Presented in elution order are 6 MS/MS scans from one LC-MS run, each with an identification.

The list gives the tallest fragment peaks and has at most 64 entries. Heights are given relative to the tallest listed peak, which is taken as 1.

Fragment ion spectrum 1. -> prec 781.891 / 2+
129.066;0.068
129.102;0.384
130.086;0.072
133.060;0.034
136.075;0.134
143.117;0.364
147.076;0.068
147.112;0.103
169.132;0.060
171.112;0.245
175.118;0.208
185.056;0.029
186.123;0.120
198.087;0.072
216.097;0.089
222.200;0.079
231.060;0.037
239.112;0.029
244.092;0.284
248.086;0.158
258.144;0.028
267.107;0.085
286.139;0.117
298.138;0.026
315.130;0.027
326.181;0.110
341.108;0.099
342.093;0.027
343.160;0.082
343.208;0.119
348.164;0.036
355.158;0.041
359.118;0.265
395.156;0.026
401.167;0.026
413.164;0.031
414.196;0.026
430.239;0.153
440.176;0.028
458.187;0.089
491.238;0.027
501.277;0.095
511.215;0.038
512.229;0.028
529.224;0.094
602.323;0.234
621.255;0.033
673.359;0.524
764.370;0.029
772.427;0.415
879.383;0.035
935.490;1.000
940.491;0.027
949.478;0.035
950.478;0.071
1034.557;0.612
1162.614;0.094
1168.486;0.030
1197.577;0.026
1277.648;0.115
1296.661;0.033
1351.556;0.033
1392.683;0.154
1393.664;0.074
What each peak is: 175.118 y1; 343.208 y3; 430.239 y4; 501.277 y5; 602.323 y6; 673.359 y7; 772.427 y8; 935.490 y9; 1034.557 y10; 1162.614 y11; 1277.648 y12; 1392.683 y13; 171.112 b2; 286.139 b3; 401.167 b4; 529.224 b5; 326.181 y3-NH3; 511.215 b5-H2O; 143.117 a2; 258.144 a3; 216.097 N[Deamidated]Q-CO internal; 231.060 DN[Deamidated] internal; 244.092 N[Deamidated]Q internal; 343.160 N[Deamidated]QV internal; 359.118 DN[Deamidated]Q internal; 458.187 VDN[Deamidated]Q internal; 136.075 imm. Y
Peptide call: AVDN[Deamidated]QVYVATASPAR
Est. probability: 99%
Other contenders: nothing close
Molecular formula: C67H107N19O24

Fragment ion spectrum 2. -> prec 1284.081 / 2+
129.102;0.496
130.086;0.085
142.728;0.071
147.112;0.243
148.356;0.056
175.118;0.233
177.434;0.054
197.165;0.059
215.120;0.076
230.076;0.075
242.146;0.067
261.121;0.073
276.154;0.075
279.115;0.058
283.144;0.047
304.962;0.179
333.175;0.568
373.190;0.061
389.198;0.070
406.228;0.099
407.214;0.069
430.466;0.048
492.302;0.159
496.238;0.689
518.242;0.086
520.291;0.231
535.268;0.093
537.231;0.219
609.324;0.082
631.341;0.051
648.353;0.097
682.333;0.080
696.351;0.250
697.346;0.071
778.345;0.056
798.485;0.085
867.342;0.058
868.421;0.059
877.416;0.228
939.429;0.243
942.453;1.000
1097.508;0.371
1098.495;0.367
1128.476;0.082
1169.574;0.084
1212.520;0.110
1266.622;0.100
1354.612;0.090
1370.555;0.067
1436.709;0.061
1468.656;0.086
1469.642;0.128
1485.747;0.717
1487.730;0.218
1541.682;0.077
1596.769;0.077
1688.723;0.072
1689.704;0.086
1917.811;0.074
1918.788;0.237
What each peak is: 147.112 y1; 276.154 y2; 333.175 y3; 496.238 y4; 609.324 y5; 696.351 y6; 939.429 y9; 1097.508 y11; 1212.520 y12; 1541.682 y15; 1688.723 y16; 1917.811 y19; 407.214 b3; 520.291 b4; 648.353 b5; 877.416 b8; 1468.656 b13; 129.102 y1-H2O; 130.086 y1-NH3; 389.198 b3-H2O; 492.302 a4; 230.076 GGD internal; 373.190 MIQ internal
Peptide call: KFMIQGGDFSNQN[Deamidated]GTGGESIYGEK as its M+2 isotope
Est. probability: 85%
Other contenders: anything else - 15%
Molecular formula: C110H165N29O40S

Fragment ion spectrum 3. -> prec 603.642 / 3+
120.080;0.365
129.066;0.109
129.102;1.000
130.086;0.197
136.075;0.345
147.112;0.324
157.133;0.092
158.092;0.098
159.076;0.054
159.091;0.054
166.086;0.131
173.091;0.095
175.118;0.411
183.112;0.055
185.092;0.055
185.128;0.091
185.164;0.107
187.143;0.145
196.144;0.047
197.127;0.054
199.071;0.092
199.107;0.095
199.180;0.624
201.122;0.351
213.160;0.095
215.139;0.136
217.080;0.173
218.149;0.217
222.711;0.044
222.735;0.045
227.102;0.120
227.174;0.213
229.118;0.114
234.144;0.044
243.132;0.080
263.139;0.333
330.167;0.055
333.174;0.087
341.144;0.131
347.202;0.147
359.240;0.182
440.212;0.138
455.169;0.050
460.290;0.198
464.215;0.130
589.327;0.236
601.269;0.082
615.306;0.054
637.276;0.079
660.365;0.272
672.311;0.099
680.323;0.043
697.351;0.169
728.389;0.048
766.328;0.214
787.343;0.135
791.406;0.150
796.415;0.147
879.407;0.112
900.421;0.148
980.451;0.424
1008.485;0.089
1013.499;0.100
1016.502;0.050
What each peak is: 147.112 y1; 218.149 y2; 333.174 y3; 464.215 y4; 601.269 y5; 672.311 y6; 787.343 y7; 900.421 y8; 1013.499 y9; 229.118 b2; 697.351 b6; 796.415 b7; 129.102 y1-H2O; 130.086 y1-NH3; 680.323 b6-NH3; 201.122 a2; 341.144 PEN internal; 440.212 PENV internal; 455.169 DAHM internal
Peptide call: DLKPENVLLDAHMN[Deamidated]AK
Est. probability: 99%
Other contenders: nothing close
Molecular formula: C78H129N21O26S

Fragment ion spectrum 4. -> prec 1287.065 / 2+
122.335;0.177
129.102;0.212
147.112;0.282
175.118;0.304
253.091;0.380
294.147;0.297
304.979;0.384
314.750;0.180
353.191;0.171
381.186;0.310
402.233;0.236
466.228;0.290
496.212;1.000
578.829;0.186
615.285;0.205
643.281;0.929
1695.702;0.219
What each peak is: 147.112 y1; 294.147 y2; 466.228 y4; 381.186 b4; 496.212 b5; 643.281 b6; 129.102 y1-H2O; 402.233 y4-CH4SO; 353.191 a4; 615.285 a6; 253.091 HD internal
Peptide call: GSVHDFPEFDANQDAEALYTAM[Oxidation]K as its M+1 isotope
Est. probability: 90%
Other contenders: nothing close
Molecular formula: C112H162N28O40S

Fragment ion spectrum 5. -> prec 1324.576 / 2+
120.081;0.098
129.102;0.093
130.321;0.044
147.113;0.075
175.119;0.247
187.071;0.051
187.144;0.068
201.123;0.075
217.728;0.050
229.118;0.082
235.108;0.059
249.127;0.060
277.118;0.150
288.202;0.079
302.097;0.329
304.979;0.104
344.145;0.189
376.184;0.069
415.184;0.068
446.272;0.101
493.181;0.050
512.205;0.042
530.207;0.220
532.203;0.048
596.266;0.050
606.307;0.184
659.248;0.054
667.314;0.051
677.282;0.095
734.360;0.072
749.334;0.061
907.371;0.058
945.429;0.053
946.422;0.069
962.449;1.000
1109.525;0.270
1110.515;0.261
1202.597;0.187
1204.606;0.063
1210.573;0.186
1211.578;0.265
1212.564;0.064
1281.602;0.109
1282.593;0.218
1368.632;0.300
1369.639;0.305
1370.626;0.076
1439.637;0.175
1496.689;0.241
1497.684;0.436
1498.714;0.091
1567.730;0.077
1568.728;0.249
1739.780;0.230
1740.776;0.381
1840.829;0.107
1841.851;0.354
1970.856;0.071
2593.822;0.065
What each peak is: 175.119 y1; 288.202 y2; 446.272 y4; 606.307 y5; 734.360 y6; 962.449 y8; 1109.525 y9; 1210.573 y10; 1281.602 y11; 1368.632 y12; 1496.689 y14; 1567.730 y15; 1739.780 y17; 1840.829 y18; 187.071 b2; 302.097 b3; 415.184 b4; 530.207 b5; 677.282 b6; 907.371 b8; 945.429 y8-NH3; 512.205 b5-H2O; 201.123 DL-CO internal; 229.118 DL internal; 277.118 FE internal; 344.145 DDL internal; 376.184 LDF internal; 120.081 imm. F; 1211.578 y10 M+1; 1369.639 y12 M+1; 1497.684 y14 M+1; 1568.728 y15 M+1; 1740.776 y17 M+1
Peptide call: ADDLDFETGDAGASATFPMQC[Carbamidomethyl]SALR as its M+2 isotope
Est. probability: 99%
Other contenders: nothing close
Molecular formula: C110H168N30O42S2

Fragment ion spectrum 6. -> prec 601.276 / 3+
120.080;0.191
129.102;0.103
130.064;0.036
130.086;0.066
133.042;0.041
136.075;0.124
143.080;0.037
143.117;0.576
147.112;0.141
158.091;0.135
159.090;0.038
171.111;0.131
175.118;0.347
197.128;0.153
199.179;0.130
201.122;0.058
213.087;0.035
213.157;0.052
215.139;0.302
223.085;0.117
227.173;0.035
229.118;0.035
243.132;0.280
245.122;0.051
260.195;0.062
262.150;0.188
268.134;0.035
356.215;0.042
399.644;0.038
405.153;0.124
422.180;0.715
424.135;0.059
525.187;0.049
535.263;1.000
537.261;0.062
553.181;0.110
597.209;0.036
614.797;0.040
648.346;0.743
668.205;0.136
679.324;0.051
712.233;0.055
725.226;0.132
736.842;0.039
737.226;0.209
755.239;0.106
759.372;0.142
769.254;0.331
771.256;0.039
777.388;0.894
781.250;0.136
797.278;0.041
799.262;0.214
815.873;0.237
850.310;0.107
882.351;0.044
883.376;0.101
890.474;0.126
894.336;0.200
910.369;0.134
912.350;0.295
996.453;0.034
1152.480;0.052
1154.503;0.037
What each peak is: 175.118 y1; 262.150 y2; 422.180 y3; 535.263 y4; 268.134 y4^2; 648.346 y5; 777.388 y6; 890.474 y7; 171.111 b2; 597.209 b6; 712.233 b7; 799.262 b8; 912.350 b9; 158.091 y1-NH3; 245.122 y2-NH3; 405.153 y3-NH3; 759.372 y6-H2O; 781.250 b8-H2O; 894.336 b9-H2O; 143.117 a2; 199.179 LI-CO internal; 201.122 SL internal; 215.139 IE-CO internal; 227.173 LI internal; 243.132 IE internal; 356.215 LIE internal; 133.042 imm. C(cam)
Peptide call: GLGTDEDSLIEIIC[Carbamidomethyl]SR plus an aluminium ion in place of three protons (+23.958 Da), site not determined
Est. probability: 90%
Other contenders: nothing close

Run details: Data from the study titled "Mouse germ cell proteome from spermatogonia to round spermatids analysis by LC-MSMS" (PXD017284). The sample analysed here came from Mus musculus. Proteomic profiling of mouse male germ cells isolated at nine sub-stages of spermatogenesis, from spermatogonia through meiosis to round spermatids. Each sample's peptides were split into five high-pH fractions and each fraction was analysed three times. Protease used: trypsin. The fragmentation method was HCD, and the measurements were made on Q Exactive HF.